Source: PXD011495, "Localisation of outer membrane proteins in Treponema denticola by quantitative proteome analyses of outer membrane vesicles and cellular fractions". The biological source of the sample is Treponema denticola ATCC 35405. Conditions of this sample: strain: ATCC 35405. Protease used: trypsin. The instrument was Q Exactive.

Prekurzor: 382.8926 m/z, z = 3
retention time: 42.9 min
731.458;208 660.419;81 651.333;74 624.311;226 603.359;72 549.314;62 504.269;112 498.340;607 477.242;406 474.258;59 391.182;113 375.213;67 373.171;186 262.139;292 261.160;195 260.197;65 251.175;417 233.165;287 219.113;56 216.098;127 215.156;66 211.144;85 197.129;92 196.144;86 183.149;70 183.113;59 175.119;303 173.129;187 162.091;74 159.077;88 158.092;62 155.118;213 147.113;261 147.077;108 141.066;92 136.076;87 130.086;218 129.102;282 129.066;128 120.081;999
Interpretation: SSQIAFRPLK, highly likely
PTMs: none; Monoisotopic mass: 1145.6557 Da; Precursor error: +0.2 ppm; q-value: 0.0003; Precursor neutral mass: 1145.656 Da
What each peak is: Imm-F (120.081); y1-H2O (129.102); y1-NH3 (130.086); a2 (147.077); y1 (147.113); y2 (260.197); int(AFR) (375.213); y5 (660.419); y6 (731.458)